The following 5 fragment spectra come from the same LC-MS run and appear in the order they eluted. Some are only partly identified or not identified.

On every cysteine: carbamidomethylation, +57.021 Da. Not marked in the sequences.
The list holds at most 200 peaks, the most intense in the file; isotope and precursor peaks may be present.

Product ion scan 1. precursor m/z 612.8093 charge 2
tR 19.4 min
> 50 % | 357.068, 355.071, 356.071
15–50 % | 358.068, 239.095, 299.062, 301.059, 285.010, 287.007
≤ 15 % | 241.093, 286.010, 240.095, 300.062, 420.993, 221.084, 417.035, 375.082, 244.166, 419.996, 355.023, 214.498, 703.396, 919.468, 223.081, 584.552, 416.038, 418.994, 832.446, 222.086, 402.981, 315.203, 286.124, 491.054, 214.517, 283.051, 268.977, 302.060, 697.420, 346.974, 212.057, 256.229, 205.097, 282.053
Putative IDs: {"FGTSETSK(+72.02)APK": "40%"}
Interpreted peaks: b2 (205.097), y2 (244.166), y3 (315.203), y6 (703.396), y7 (832.446), y8 (919.468)

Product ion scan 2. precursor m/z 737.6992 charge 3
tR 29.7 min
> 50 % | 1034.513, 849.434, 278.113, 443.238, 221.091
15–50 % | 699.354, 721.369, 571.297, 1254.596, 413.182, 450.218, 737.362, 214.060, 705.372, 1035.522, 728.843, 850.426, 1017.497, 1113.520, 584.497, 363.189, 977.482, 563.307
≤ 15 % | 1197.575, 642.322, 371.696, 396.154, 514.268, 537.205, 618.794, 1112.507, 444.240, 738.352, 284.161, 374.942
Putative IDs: {"GK(+72.02)GAAAAAAASGAAGGGGGGAGAGAPGGGR as its M+1 isotope": "40%"}
Interpreted peaks: y5 (443.238), y5+i (444.240), y6 (514.268), y7 (571.297), y8 (642.322), y9 (699.354), precursor(3+) (737.362), y16 (1112.507), y16+i (1113.520), y18 (1254.596)

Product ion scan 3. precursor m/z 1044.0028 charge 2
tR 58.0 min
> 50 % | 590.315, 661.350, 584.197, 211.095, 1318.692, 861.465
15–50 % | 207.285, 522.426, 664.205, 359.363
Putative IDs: {"QSSSTNYTNELK(+72.02)ASGGEIK as its M+1 isotope": "40%"}
Interpreted peaks: y6 (590.315), y7 (661.350), y8 (861.465), y12 (1318.692)

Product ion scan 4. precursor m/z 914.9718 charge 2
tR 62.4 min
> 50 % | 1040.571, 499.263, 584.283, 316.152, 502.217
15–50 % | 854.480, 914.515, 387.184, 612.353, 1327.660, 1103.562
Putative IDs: {"K(+72.02)DADSSISVLEIHSQK": "40%"}
Interpreted peaks: b2 (316.152), b3 (387.184), y4 (499.263), b4 (502.217), y5 (612.353), y7 (854.480), y9 (1040.571)

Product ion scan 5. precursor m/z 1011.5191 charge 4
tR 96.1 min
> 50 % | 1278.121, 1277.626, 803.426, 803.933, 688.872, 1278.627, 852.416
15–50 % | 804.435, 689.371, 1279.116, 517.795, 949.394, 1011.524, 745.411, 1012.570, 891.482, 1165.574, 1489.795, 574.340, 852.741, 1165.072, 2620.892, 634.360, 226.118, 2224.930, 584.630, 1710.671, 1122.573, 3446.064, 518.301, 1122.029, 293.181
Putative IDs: {"KPGYHAPVALLNDIPQSTEQYDPFAEHRPPK(+72.02)IADR": "35%"}
Interpreted peaks: PQ internal (226.118), b10(2+) (517.795), b10(2+)+i (518.301), b11(2+) (574.340), b13(2+) (688.872), b13(2+)+i (689.371), b14(2+) (745.411), y13(2+) (803.426), y13(2+)+i (803.933), y13(2+)+2i (804.435), y14-17(2+) (852.416), precursor(4+) (1011.524), y19(2+) (1165.072), y19(2+)+i (1165.574), y21(2+) (1277.626), y21(2+)+i (1278.121), y21(2+)+2i (1278.627), b14 (1489.795)

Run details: The sample was obtained from Homo sapiens. Proteolysis was carried out with trypsin. Peptides were fragmented with HCD and the spectra were recorded on Q Exactive HF.